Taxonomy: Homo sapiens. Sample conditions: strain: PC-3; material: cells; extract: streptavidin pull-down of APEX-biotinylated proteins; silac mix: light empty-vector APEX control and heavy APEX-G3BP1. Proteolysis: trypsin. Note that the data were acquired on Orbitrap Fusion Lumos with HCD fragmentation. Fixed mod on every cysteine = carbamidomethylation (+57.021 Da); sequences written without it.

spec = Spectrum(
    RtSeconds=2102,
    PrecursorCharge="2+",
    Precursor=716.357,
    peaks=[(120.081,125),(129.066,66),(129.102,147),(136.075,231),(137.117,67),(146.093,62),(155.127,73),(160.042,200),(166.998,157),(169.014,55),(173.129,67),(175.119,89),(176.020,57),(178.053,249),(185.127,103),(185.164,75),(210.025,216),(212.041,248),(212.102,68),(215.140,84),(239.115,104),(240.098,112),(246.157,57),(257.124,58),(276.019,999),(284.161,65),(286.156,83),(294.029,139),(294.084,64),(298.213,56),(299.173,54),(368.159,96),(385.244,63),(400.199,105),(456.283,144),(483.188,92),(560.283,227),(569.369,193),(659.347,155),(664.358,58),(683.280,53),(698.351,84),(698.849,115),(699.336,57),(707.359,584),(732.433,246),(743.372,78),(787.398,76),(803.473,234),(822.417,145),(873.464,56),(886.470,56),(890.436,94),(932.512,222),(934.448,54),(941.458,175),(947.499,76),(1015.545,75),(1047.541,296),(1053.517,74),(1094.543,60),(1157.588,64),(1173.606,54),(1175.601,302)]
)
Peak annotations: 185.127 -> y1, 298.213 -> y2, 385.244 -> y3, 456.283 -> y4, 569.369 -> y5, 732.433 -> y6, 803.473 -> y7, 932.512 -> y8, 1047.541 -> y9, 1175.601 -> y10, 257.124 -> b2, 1157.588 -> y10-H2O, 239.115 -> b2-H2O, 240.098 -> b2-NH3, 368.159 -> b3-NH3, 483.188 -> b4-NH3, 707.359 -> prec-H2O++, 136.075 -> imm(Y)
Rank 1: QQQDEAYLASLR(+10.01)
Probability: 99%
Modified residues: a heavy SILAC label on R12
Formula: C54[13C]6H96N14[15N]4O22
Monoisotopic mass: 1430.7029 Da
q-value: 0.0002
Protein's organism: Homo sapiens
Stretches of unproven order: none